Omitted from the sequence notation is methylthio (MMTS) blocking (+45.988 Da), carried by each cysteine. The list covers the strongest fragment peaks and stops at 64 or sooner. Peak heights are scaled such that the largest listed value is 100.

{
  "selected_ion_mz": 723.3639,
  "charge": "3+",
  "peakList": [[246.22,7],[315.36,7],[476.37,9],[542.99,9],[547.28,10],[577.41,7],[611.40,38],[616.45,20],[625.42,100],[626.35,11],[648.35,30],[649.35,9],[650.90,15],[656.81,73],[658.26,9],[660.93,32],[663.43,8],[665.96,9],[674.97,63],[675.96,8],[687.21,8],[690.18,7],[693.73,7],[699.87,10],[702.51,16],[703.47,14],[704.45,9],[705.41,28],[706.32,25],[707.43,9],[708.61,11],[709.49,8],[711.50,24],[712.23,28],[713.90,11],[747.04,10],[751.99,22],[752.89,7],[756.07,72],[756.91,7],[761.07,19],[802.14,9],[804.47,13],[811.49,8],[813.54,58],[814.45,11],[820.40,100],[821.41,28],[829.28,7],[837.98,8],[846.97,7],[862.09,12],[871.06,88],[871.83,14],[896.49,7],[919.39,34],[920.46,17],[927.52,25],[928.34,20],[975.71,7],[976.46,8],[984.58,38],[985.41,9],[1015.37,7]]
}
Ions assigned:
y4	476.37
y5	547.28
y6	648.35
y8	820.40
y9	919.39
y11++	577.41
y15++	756.07
y16++	813.54
y17++	871.06
y18++	927.52
y19++	984.58
y19+++	656.81
y20+++	699.87
b6	658.26
b10	1015.37
b12++	625.42
b13++	674.97
b15++	761.07
b16++	811.49
b17++	846.97
b18++	896.49
b12-H2O++	616.45
b15-H2O++	751.99
b17-H2O++	837.98
y6 M+1	649.35
y8 M+1	821.41
y9 M+1	920.46
Candidate peptides:
1. AENLDDGGRSPHVTATAVTTR (0.99)
Modifications: none
Chemical formula: C88H146N30O34
Precursor mass error: +3.7 ppm
Cleavages seen: 13 of 20
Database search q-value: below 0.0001
From protein: Moesin/ezrin/radixin homolog 1 (BEMITA_LOCUS9618, A0A9P0AFY3)
Location: 974-994
Organism: Bemisia tabaci

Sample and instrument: In terms of species, the sample is from Bemisia tabaci. Experimental condition: material: whole adult insects; medium: cotton seedlings. Protein cleavage by trypsin. Note that the instrument was LTQ Orbitrap Velos. MS2 resolution: low (0.5 m/z tolerance).